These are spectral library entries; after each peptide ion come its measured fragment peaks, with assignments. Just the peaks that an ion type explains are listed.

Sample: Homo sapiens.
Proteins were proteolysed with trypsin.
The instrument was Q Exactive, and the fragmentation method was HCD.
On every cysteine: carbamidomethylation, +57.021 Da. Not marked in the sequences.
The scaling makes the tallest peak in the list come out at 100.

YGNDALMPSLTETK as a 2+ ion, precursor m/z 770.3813
129.104	44	y1-H2O
130.088	21	y1-NH3
136.077	100	immonium Y
147.115	43	y1
193.099	17	a2
221.095	14	b2
307.146	19	a3
478.253	15	y4
761.370	21	precursor-H2O++
761.859	20	precursor-NH3++
775.429	97	y7
906.466	55	y8
1019.552	35	y9
1090.580	20	y10
Confidence: 99%

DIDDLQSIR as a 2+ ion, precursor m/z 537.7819
84.045	3	immonium Q-NH3
86.097	50	immonium L/I
88.040	5	a1
101.072	2	immonium Q
175.121	13	y1
201.126	100	a2
229.120	15	b2
231.066	2	internal DD
288.204	2	y2
344.152	6	b3
375.236	7	y3
459.179	3	b4
503.297	13	y4
616.382	18	y5
731.416	16	y6
828.433	2	y7-H2O
846.441	57	y7
Confidence: 99%

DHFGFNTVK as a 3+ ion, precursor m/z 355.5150
74.060	4	y1++
84.082	15	immonium K-NH3
87.056	15	immonium N
88.040	7	a1
110.073	22	immonium H
120.082	100	immonium F
129.103	17	y1-H2O
130.087	10	y1-NH3
147.115	23	y1
225.102	3	a2
246.185	6	y2
347.233	6	y3
400.165	10	b3
444.247	11	y4-NH3
457.186	24	b4
461.271	5	y4
576.263	4	a5
604.258	4	b5
Confidence: 99%

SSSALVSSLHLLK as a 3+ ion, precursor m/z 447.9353
110.073	38	immonium H
129.103	74	y1-H2O
130.087	57	y1-NH3
147.078	69	a2
147.115	100	y1
157.063	17	b2-H2O
175.072	43	b2
244.097	21	b3-H2O
260.201	19	y2
510.342	19	y4
710.461	22	y6
797.501	96	y7
896.564	48	y8
Confidence: 99%